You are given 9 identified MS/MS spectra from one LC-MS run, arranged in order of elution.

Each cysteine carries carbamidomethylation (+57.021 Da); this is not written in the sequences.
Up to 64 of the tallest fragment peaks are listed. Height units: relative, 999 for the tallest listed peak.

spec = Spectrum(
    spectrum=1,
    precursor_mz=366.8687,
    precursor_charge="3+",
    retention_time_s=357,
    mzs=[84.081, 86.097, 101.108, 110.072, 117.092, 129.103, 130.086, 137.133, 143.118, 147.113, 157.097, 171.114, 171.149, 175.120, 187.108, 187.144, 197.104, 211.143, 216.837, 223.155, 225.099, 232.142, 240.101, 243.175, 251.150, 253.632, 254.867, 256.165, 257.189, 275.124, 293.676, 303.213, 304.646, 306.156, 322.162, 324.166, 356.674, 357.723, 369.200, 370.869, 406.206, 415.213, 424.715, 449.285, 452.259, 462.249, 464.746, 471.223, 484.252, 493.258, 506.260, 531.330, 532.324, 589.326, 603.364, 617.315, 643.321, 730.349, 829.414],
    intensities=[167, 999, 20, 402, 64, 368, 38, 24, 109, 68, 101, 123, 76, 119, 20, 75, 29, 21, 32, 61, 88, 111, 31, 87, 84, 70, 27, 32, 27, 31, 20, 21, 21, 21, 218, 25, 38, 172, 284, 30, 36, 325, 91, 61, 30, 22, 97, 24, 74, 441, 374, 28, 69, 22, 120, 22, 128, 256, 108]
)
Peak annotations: 175.12 is y1 +R; 232.14 is y2 +G; 369.20 is y3 +H; 506.26 is y4 +H; 253.63 is y4++; 643.32 is y5 +H; 322.16 is y5++; 730.35 is y6 +S; 829.41 is y7 +V; 415.21 is y7++; 464.75 is y8++ +V; 493.26 is y9++ +G; 171.11 is b2 +LG; 356.67 is y6-H2O++; 406.21 is y7-H2O++; 484.25 is y9-H2O++; 143.12 is a2; 129.10 is internal-GV-CO; 157.10 is internal-GV; 187.11 is internal-VS; 197.10 is internal-SH-CO; 225.10 is internal-SH; 256.17 is internal-GVV; 275.12 is internal-HH; 306.16 is internal-VSH-H2O; 324.17 is internal-VSH; 86.10 is Imm-L/I; 110.07 is Imm-H
Suggested sequence: LGVVSHHHGR (almost certain, 99%)

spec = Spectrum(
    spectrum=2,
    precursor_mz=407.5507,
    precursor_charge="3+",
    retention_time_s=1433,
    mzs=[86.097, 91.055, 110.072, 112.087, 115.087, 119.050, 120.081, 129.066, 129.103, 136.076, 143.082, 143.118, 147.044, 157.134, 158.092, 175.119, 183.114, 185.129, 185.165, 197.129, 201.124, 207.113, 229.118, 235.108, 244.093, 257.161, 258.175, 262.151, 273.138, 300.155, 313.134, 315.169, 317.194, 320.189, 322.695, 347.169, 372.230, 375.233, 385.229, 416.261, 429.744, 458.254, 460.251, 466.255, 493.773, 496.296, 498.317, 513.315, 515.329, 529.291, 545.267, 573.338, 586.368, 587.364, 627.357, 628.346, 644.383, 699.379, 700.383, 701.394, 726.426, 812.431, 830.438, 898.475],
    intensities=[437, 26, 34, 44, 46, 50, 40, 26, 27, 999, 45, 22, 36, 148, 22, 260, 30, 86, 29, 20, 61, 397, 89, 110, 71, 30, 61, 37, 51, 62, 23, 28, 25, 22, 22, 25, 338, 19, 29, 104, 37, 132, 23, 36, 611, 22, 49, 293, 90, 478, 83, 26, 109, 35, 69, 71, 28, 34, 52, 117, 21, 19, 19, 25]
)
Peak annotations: 175.12 is y1 +R; 258.18 is y4++ +LAR; 644.38 is y5 +E; 322.70 is y5++; 372.23 is y6++ +V; 429.74 is y7++ +D; 458.25 is y8++ +G; 493.77 is y9++ +A; 529.29 is y10++ +A; 235.11 is b2 +YA; 158.09 is y1-NH3; 385.23 is y3-NH3; 498.32 is y4-NH3; 627.36 is y5-NH3; 726.43 is y6-NH3; 898.48 is y8-NH3; 207.11 is a2; 115.09 is internal-AA-CO; 129.07 is internal-AG; 143.08 is internal-AA; 201.12 is internal-VE-CO; 229.12 is internal-VE; 244.09 is internal-AGD; 86.10 is Imm-L/I; 112.09 is Imm-R-NH3; 136.08 is Imm-Y
Suggested sequence: YAAGDVELARR (almost certain, 99%)
Probably mixed in: LADPQLR (2+), giving 185.13 is b2; 300.16 is b3; 416.26 is y3; 513.32 is y4; 628.35 is y5; 699.38 is y6

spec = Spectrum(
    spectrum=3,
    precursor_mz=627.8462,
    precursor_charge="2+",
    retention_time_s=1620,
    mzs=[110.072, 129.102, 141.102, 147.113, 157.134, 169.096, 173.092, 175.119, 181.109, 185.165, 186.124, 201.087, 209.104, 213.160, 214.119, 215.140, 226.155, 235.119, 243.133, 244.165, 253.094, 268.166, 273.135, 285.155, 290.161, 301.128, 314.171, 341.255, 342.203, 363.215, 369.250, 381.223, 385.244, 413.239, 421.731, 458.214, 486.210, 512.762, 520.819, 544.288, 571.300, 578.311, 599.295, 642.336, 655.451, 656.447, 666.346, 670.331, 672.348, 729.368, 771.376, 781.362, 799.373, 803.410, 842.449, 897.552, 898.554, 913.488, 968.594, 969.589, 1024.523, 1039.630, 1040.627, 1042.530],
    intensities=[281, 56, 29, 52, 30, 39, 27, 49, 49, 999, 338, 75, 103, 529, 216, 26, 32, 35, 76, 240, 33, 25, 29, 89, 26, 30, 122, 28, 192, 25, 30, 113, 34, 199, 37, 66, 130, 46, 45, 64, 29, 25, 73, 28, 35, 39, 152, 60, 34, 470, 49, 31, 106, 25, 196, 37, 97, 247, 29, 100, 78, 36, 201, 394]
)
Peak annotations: 147.11 is y1 +K; 244.17 is y2 +P; 381.22 is y3 +H; 544.29 is y4 +Y; 672.35 is y5 +Q; 729.37 is y6 +G; 842.45 is y7 +I; 421.73 is y7++; 913.49 is y8 +A; 1042.53 is y9 +E; 578.31 is y10++ +I; 213.16 is b2 +VI; 342.20 is b3 +E; 413.24 is b4 +A; 129.10 is y1-H2O; 226.16 is y2-H2O; 363.22 is y3-H2O; 1024.52 is y9-H2O; 512.76 is y9-H2O++; 185.17 is a2; 385.24 is a4; 173.09 is internal-EA-CO; 201.09 is internal-EA; 215.14 is internal-IE-CO; 235.12 is internal-HP; 243.13 is internal-IE; 273.14 is internal-YH-CO; 301.13 is internal-YH; 314.17 is internal-IEA; 486.21 is internal-GQYH; 110.07 is Imm-H
Suggested sequence: VIEAIGQYHPK (almost certain, 99%)

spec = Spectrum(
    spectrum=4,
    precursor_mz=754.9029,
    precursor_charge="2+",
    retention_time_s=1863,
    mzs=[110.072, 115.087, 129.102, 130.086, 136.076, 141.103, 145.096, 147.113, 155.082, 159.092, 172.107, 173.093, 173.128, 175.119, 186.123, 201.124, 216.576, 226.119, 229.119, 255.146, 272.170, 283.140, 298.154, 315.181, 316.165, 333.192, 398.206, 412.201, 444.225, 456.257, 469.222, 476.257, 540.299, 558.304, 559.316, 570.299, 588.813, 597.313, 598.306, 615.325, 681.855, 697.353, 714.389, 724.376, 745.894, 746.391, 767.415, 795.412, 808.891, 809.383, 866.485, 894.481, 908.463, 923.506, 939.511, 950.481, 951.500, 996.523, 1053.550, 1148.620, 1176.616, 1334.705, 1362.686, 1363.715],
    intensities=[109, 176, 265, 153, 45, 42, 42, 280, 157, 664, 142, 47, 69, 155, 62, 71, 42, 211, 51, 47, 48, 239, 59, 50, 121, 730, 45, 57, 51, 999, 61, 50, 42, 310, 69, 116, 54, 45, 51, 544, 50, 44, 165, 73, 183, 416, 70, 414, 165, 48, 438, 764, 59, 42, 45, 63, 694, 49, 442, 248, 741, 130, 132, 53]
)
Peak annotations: 147.11 is y1 +K; 333.19 is y2 +W; 558.30 is y4 +PQ; 615.33 is y5 +G; 714.39 is y6 +V; 939.51 is y9 +PGA; 996.52 is y10 +G; 1053.55 is y11 +G; 456.26 is b4; 570.30 is b6 +GG; 724.38 is b8 +PG; 795.41 is b9 +A; 398.21 is b9++; 894.48 is b10 +V; 951.50 is b11 +G; 476.26 is b11++; 1176.62 is b13 +PQ; 588.81 is b13++; 1362.69 is b14 +W; 681.86 is b14++; 129.10 is y1-H2O; 130.09 is y1-NH3; 315.18 is y2-H2O; 316.17 is y2-NH3; 444.23 is y3-NH3; 598.31 is y5-NH3; 1334.71 is y14-H2O; 767.42 is a9; 866.49 is a10; 923.51 is a11; 1148.62 is a13; 745.89 is p-H2O++; 746.39 is p-NH3++; 155.08 is internal-GP; 201.12 is internal-LD-CO; 226.12 is internal-PQ; 229.12 is internal-LD; 283.14 is internal-GPQ; 412.20 is internal-PQW; 469.22 is internal-GPQW; 159.09 is Imm-W
Suggested sequence: RALDGGPGAVGPQWK (almost certain, 99%)

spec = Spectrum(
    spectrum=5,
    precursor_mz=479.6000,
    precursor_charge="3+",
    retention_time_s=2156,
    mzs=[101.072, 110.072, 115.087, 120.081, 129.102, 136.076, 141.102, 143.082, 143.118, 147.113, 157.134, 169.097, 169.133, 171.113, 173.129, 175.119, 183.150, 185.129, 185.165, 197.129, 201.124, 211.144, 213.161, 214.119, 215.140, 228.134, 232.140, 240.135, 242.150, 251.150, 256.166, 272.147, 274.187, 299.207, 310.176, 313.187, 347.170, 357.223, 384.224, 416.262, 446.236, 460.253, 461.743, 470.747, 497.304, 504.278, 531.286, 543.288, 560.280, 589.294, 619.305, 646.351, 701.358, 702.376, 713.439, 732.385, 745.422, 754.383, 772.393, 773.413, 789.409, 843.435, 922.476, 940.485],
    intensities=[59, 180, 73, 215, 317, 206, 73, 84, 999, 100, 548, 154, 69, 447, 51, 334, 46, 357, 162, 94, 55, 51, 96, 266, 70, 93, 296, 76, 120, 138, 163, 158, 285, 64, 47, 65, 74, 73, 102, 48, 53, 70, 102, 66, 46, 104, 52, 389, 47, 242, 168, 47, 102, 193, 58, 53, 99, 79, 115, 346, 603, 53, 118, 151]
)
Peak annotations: 175.12 is y1 +R; 232.14 is y2 +G; 347.17 is y3 +D; 446.24 is y4 +V; 543.29 is y5 +P; 272.15 is y5++; 701.36 is y7 +GT; 772.39 is y8 +A; 843.44 is y9 +A; 940.49 is y10 +P; 470.75 is y10++; 171.11 is b2 +AV; 242.15 is b3 +A; 313.19 is b4 +A; 384.22 is b5 +A; 497.30 is b6 +I; 754.38 is y8-H2O; 922.48 is y10-H2O; 461.74 is y10-H2O++; 143.12 is a2; 214.12 is internal-AAA; 240.14 is internal-PAA
Suggested sequence: AVAAAIPAAGTPVDGR (almost certain, 99%)
Probably mixed in: ALAIEADVR (2+), giving 185.13 is b2; 256.17 is b3; 274.19 is y2; 460.25 is y4; 589.29 is y5; 702.38 is y6; 773.41 is y7

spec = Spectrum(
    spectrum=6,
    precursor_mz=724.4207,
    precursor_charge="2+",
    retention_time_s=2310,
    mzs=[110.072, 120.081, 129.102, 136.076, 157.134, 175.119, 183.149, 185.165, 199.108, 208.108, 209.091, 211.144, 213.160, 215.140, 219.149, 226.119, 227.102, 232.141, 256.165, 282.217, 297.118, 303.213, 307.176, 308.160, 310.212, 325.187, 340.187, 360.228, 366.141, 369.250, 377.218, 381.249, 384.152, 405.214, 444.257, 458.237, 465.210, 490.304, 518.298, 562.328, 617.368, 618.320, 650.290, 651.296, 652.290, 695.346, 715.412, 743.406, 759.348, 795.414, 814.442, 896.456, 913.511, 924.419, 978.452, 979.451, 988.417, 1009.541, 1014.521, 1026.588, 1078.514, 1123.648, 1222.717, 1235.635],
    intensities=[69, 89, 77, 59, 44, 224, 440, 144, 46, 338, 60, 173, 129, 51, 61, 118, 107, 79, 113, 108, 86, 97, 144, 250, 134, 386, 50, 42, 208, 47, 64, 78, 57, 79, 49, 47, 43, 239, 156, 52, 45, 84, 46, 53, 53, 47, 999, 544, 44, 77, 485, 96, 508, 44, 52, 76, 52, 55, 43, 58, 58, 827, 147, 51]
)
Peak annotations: 175.12 is y1 +R; 444.26 is y4 +PTA; 743.41 is y7 +PTT; 814.44 is y8 +A; 913.51 is y9 +V; 1026.59 is y10 +I; 1123.65 is y11 +P; 562.33 is y11++; 1222.72 is y12 +V; 226.12 is b2 +QP; 325.19 is b3 +V; 208.11 is b2-H2O; 209.09 is b2-NH3; 307.18 is b3-H2O; 308.16 is b3-NH3; 405.21 is b4-NH3; 518.30 is b5-NH3; 617.37 is b6-NH3; 715.41 is p-H2O++; 183.15 is internal-PI-CO; 185.17 is internal-IV-CO; 199.11 is internal-PT; 211.14 is internal-PI; 213.16 is internal-IV; 310.21 is internal-VPI; 381.25 is internal-PIVA
Suggested sequence: QPVPIVAPTTPTAR (almost certain, 99%)

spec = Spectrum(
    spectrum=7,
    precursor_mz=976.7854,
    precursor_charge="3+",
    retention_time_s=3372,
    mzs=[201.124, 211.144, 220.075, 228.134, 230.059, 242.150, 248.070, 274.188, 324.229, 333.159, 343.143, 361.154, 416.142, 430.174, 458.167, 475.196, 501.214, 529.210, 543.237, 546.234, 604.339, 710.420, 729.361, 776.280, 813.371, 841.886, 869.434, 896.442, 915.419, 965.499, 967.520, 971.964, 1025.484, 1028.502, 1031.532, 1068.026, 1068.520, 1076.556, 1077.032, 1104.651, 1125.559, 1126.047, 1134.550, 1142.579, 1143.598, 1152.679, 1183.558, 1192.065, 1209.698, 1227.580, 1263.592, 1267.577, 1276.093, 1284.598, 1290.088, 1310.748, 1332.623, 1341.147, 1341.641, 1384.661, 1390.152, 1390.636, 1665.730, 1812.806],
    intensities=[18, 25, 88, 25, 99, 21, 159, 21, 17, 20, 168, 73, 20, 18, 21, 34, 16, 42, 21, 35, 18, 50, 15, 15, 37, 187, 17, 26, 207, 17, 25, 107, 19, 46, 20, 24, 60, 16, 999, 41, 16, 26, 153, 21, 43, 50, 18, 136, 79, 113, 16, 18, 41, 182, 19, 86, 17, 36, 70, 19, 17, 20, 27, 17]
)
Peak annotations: 604.34 is y4; 896.44 is y6 +YE; 1025.48 is y7 +E; 813.37 is y12++; 841.89 is y13++ +G; 915.42 is y14++ +F; 971.96 is y15++ +L; 1028.50 is y16++ +L; 1077.03 is y17++ +P; 1134.55 is y18++ +D; 1192.07 is y19++ +D; 1227.58 is y20++ +A; 1284.60 is y21++ +N; 1341.15 is y22++ +I; 1384.66 is y23++ +S; 248.07 is b2 +CS; 361.15 is b3 +I; 475.20 is b4 +N; 546.23 is b5 +A; 776.28 is b7 +DD; 1665.73 is y13-NH3; 1812.81 is y14-NH3; 1068.03 is y17-H2O++; 1068.52 is y17-NH3++; 1183.56 is y19-NH3++; 1276.09 is y21-NH3++; 1332.62 is y22-NH3++; 230.06 is b2-H2O; 343.14 is b3-H2O; 458.17 is b4-NH3; 529.21 is b5-NH3; 220.08 is a2; 333.16 is a3; 201.12 is internal-SI; 211.14 is internal-PL; 228.13 is internal-IN; 324.23 is internal-PLL; 416.14 is internal-NADD; 1341.64 is y22++ 13C
Suggested sequence: CSINADDPLLFGPTCLEEYELCRR (almost certain, 99%)

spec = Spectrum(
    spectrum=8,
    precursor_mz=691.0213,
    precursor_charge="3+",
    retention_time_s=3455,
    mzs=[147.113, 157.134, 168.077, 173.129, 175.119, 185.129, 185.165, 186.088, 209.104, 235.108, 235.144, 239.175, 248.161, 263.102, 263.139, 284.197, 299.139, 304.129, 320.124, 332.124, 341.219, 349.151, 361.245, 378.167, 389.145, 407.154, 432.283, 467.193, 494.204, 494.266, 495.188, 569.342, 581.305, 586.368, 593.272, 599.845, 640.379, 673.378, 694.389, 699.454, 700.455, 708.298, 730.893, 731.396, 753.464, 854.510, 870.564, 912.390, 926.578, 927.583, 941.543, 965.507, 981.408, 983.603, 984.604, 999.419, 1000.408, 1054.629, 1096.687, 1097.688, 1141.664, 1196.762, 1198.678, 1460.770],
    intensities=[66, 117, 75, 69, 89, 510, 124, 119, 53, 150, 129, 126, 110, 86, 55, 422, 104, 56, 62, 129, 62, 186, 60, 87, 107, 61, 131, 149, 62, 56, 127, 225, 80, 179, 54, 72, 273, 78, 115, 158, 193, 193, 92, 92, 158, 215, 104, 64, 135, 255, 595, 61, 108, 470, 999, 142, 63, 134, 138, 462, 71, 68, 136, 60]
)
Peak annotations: 147.11 is y1 +K; 248.16 is y2 +T; 361.25 is y3 +L; 432.28 is y4 +A; 569.34 is y5 +H; 640.38 is y6 +A; 753.46 is y7 +L; 854.51 is y8 +T; 941.54 is y9 +S; 1054.63 is y10 +I; 1141.66 is y11 +S; 1198.68 is y12 +G; 599.85 is y12++; 673.38 is y13++ +F; 1460.77 is y14 +D; 730.89 is y14++; 186.09 is b2 +QG; 349.15 is b3 +Y; 168.08 is b2-H2O; 332.12 is b3-NH3; 494.20 is b4-H2O; 495.19 is b4-NH3; 593.27 is b5-H2O; 708.30 is b6-H2O; 912.39 is b8-H2O; 999.42 is b9-H2O; 1000.41 is b9-NH3; 320.12 is internal-DFG; 378.17 is internal-YVD; 407.15 is internal-DFGS; 731.40 is y14++ 13C
Suggested sequence: QGYYVDFGSISTLAHALTK (almost certain, 99%)

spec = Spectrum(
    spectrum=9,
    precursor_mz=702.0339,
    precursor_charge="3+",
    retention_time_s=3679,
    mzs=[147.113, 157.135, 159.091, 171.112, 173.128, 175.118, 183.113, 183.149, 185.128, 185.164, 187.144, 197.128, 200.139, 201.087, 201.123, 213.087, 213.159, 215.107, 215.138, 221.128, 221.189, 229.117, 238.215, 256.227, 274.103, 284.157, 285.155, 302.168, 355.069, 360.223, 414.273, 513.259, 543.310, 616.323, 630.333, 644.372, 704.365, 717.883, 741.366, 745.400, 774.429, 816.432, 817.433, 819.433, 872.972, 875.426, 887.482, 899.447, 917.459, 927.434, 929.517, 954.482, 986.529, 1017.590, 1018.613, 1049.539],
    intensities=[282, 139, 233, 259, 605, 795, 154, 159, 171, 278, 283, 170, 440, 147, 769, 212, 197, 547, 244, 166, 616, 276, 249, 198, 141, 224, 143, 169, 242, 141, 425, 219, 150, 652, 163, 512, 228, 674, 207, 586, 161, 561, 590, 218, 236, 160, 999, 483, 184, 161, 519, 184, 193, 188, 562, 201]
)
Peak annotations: 147.11 is y1 +K; 414.27 is y4 +GPI; 543.31 is y5 +E; 644.37 is y6 +T; 745.40 is y7 +T; 816.43 is y8 +A; 887.48 is y9 +A; 201.12 is b2 +SL; 302.17 is b3 +T; 616.32 is y12-NH3++; 183.11 is b2-H2O; 284.16 is b3-H2O; 741.37 is b8-H2O; 173.13 is a2; 274.10 is internal-GDT; 817.43 is y8 13C
Suggested sequence: SLTIGDTAPDFVAATTEGPIK (highly likely, 90%)

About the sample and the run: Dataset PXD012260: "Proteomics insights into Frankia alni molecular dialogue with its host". Species sampled: Frankia alni ACN14a. Sample details: strain: ACN14a. Digestion enzyme: trypsin. Instrument of acquisition: Q Exactive.